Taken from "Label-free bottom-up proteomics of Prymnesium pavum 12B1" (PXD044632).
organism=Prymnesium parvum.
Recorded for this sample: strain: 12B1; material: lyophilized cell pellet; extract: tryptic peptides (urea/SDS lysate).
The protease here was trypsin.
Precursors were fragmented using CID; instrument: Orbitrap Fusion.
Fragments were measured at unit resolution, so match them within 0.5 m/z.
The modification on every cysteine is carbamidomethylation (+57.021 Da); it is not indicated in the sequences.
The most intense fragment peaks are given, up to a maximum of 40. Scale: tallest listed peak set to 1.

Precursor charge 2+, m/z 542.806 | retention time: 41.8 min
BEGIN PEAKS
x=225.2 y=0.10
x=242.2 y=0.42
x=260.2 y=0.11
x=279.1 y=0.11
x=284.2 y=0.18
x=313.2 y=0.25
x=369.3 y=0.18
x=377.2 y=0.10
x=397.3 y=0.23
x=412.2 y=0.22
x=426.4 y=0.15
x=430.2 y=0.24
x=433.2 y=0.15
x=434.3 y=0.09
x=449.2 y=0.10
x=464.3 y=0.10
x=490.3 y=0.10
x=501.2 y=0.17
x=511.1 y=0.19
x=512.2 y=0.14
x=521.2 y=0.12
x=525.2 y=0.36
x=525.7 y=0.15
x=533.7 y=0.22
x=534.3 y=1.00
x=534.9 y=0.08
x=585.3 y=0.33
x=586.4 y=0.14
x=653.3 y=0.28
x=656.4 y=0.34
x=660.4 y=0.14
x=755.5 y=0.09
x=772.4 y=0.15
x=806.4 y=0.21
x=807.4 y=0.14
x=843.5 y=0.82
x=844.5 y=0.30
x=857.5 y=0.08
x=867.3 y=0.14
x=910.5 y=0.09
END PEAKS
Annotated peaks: 772.4 is y7; 843.5 is y8; 242.2 is b2; 313.2 is b3; 910.5 is b9; 369.3 is y3-18; 755.5 is y7-17; 225.2 is b2-17; 534.3 is precursor-18(2+); 844.5 is y8+i
Best match: LQAGEAQVIR
Estimated confidence: high, 90%
Alternative assignments: none close
Modifications: none | Chemical formula: C46H81N15O15 | Monoisotopic mass: 1083.6037 Da | Matched intensity: 40% | Bond coverage: 3 of 9 | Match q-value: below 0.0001 | Precursor neutral mass: 1083.597 Da | Residues the ladder does not order: L1-Q2, G4-I9